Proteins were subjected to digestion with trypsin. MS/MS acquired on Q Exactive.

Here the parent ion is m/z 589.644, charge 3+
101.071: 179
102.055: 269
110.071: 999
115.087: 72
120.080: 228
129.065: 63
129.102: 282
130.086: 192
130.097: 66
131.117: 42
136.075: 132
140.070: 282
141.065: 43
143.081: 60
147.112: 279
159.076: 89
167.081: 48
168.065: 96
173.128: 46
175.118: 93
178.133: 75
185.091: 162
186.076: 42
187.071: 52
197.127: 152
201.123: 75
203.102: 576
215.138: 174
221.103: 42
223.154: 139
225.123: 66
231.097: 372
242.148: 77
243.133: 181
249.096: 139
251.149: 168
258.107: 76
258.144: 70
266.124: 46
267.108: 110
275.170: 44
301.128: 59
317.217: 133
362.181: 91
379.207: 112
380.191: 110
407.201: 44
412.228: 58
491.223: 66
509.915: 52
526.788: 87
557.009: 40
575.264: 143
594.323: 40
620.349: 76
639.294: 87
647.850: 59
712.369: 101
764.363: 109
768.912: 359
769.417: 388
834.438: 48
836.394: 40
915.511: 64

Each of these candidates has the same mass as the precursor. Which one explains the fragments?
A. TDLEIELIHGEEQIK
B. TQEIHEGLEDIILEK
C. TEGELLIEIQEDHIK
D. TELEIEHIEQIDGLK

D (TELEIEHIEQIDGLK).

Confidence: confident
Assigned peaks:
- 147.112: y1
- 317.217: y3
- 915.511: y8
- 526.788: y9²⁺
- 647.850: y11²⁺
- 712.369: y12²⁺
- 768.912: y13²⁺
- 231.097: b2
- 129.102: y1-H2O
- 130.086: y1-NH3
- 203.102: a2
- 362.181: int IEH-H2O
- 380.191: int IEH
- 101.071: imm(Q)
- 102.055: imm(E)
- 110.071: imm(H)
- 769.417: y13²⁺+i